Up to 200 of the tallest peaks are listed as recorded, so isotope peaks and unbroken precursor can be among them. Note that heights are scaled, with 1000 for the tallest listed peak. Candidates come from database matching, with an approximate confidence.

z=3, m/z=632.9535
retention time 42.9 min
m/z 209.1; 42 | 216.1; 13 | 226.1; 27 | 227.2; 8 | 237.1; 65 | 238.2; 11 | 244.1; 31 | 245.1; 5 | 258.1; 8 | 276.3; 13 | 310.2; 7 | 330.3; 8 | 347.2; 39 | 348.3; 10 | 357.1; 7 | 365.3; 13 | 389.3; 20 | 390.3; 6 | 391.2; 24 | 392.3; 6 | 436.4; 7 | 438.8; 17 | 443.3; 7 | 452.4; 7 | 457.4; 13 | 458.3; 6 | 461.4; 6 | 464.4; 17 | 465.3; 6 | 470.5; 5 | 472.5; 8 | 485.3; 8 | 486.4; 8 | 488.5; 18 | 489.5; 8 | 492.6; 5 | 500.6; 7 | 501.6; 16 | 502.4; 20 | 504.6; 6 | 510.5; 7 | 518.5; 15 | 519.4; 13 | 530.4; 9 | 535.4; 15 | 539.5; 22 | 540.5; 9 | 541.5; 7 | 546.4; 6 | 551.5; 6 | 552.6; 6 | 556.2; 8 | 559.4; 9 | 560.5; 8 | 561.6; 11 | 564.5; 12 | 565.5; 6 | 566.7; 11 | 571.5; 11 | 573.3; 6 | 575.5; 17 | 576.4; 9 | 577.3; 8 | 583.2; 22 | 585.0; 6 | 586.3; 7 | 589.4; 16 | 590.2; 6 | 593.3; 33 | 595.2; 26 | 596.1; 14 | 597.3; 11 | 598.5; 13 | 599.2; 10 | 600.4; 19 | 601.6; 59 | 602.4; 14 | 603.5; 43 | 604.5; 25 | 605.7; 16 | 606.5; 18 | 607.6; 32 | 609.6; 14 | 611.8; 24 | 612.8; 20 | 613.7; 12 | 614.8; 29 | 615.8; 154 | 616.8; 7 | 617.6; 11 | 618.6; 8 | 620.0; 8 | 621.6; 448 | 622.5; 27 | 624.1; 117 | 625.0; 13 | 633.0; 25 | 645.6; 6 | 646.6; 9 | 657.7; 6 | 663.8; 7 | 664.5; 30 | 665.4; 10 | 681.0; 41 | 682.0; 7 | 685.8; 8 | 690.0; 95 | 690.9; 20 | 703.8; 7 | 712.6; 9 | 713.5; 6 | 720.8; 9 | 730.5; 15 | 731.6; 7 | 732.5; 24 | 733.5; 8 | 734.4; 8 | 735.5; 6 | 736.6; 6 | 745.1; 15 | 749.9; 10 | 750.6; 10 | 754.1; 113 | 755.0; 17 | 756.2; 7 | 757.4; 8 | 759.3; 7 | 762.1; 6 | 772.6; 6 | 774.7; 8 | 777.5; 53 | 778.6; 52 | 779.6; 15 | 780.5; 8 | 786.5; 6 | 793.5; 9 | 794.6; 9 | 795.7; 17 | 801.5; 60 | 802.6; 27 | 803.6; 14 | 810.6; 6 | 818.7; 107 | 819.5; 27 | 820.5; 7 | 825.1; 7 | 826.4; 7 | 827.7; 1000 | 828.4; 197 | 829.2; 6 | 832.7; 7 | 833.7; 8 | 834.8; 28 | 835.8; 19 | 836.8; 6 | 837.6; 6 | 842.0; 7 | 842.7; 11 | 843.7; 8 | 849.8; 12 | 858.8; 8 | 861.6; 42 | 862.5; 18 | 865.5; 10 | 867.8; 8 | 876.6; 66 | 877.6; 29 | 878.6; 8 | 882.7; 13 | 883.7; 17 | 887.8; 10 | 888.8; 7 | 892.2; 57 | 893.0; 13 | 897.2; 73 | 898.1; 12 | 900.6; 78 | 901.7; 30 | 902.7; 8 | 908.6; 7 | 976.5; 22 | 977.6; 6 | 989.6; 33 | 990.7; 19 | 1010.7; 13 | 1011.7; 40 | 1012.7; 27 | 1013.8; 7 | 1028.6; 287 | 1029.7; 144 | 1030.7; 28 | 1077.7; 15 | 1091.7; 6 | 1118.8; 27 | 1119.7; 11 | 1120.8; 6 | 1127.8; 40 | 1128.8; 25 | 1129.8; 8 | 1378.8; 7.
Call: NEFKPGM[+15.9949]TDEQFFYK
Match confidence: 99%
Next best: nothing close
Mods: oxidation on M7 | Elemental formula: C87H121N19O27S | Explained intensity: 28% | Bond coverage: 7 of 14 | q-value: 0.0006 | Measured neutral mass: 1895.839 Da
Assignments: 827.7 y13++; 754.1 y12++; 818.7 y13-H2O++; 690.0 y11++; 861.6 y6; 244.1 b2; 226.1 b2-H2O; 732.5 y5; 391.2 b3; 976.5 y7; 539.5 y8++; 583.2 b10++; 862.5 y6 isotope; 733.5 y5 isotope; 392.3 b3 isotope; 977.6 y7 isotope

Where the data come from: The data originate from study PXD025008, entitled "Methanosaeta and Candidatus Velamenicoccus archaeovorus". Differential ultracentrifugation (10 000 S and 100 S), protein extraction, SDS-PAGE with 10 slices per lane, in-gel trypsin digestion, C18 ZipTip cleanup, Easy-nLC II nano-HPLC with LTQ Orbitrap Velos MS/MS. Recorded for this sample: run type: fraction series; organism: Methanosaeta and Candidatus Velamenicoccus archaeovorus (enrichment culture); material: cells; medium: methanogenic medium with limonene as carbon source; fraction: gel slice 02. Digested with trypsin. The spectra come from LTQ Orbitrap Velos, and fragmentation was by CID. Low-resolution MS/MS; allow 0.5 m/z on fragment masses.